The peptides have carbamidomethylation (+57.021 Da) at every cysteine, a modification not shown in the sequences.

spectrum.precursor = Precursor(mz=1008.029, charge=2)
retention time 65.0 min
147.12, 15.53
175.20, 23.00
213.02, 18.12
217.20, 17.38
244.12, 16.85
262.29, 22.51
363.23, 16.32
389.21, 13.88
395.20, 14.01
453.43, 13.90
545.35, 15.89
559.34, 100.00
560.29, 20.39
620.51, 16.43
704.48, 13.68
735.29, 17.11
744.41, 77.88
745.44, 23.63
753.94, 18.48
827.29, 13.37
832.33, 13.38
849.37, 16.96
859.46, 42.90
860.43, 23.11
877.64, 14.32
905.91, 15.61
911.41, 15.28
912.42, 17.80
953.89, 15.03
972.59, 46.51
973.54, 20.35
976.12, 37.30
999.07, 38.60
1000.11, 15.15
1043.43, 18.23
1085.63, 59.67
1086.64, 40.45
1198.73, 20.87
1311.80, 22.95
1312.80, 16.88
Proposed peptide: GM[+15.9949]GPEN[+0.9840]TLILIDGKPVTSR
P(correct): 85%
Also possible: -
Mods: oxidation on M2 and deamidation on N6
Chemical formula: C86H147N23O30S
Calculated monoisotopic mass: 2014.0405 Da
Matched intensity: 68%
Precursor neutral mass: 2014.043 Da
Peak assignments: y1 (175.20) | b3-H2O or y2-H2O (244.12) | y2 or b3 (262.29) | y3 (363.23) | y5 (559.34) | y5 iso1 (560.29) | y7 (744.41) | y7 iso1 (745.44) | y8 (859.46) | y8 iso1 (860.43) | y16²⁺ or b17²⁺ (877.64) | b9-H2O (912.42) | y9 (972.59) | y9 iso1 (973.54) | p-H2O²⁺ (999.07) | b10 (1043.43) | y10 (1085.63) | y10 iso1 (1086.64) | y11 (1198.73) | y12 (1311.80) | y12 iso1 (1312.80)

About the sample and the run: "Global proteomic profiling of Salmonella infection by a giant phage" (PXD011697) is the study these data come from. Organism of origin: Salmonella phage SPN3US. Sample conditions: material: cells; medium: M9CA medium with glucose. Proteins were subjected to digestion with trypsin. Data were collected on Orbitrap Fusion Lumos. Low-resolution MS/MS; allow 0.5 m/z on fragment masses.